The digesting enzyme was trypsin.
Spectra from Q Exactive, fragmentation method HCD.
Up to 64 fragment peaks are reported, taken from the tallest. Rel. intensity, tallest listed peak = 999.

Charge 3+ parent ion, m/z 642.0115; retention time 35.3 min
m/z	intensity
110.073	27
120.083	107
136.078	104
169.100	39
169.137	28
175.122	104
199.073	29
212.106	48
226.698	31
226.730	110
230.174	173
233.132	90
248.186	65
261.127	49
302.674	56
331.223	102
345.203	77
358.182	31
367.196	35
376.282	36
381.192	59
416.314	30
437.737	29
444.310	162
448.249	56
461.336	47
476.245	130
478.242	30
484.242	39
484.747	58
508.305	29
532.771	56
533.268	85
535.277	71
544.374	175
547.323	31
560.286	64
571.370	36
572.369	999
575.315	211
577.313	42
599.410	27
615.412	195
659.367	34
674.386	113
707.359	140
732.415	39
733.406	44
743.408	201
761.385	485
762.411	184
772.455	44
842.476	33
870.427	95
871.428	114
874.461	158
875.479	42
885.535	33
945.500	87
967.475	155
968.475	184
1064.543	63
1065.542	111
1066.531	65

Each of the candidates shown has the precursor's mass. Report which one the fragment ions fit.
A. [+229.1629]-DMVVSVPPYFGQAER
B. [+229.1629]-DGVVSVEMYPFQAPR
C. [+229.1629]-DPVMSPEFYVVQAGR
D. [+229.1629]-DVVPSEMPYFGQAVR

Answer: A

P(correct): 0.99
Marked peaks:
- 175.122: y1 +R
- 560.286: y5
- 707.359: y6 +F
- 870.427: y7 +Y
- 967.475: y8 +P
- 484.242: y8 2+
- 1064.543: y9 +P
- 532.771: y9 2+
- 345.203: b1 +[+229.1629]-D
- 476.245: b2 +M
- 575.315: b3 +V
- 674.386: b4 +V
- 743.408: b5-H2O
- 842.476: b6-H2O
- 448.249: a2
- 547.323: a3
- 358.182: internal PPY
- 120.083: imm(F)
- 136.078: imm(Y)
- 230.174: whole tag
- 968.475: y8 13C